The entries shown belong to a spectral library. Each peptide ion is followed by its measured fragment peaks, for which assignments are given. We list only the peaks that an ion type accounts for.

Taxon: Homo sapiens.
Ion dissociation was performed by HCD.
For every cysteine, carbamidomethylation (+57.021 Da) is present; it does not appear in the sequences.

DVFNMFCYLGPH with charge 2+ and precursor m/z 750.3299
110.072[135] imm(H)
120.081[999] imm(F)
136.076[420] imm(Y)
143.118[71] internal LG-CO
156.076[256] y1
171.113[101] internal LG
187.108[753] a2
215.102[482] b2
235.120[65] y2-H2O
253.129[261] y2
262.118[415] internal FN
310.151[608] y3
423.235[127] y4
459.191[72] b4-NH3
586.295[91] y5
746.322[333] y6
893.398[451] y7
1024.426[284] y8
1138.461[134] y9
1285.529[87] y10
Chance of being right: 99%

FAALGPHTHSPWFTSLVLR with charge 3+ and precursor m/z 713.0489
175.119[265] y1
191.118[542] a2
219.113[918] b2
290.149[696] b3
387.271[83] y3
559.820[112] y9++
587.388[413] y5
688.432[730] y6
835.501[999] y7
839.440[176] y14++
858.961[192] y15-H2O++
867.960[474] y15++
924.508[120] y16++
951.509[119] y17-NH3++
960.018[553] y17++
995.532[280] y18++
1001.497[82] b10-H2O
1019.506[274] b10
1021.581[277] y8
1118.630[600] y9
1205.674[282] y10
1342.725[280] y11
1443.787[88] y12
Chance of being right: 99%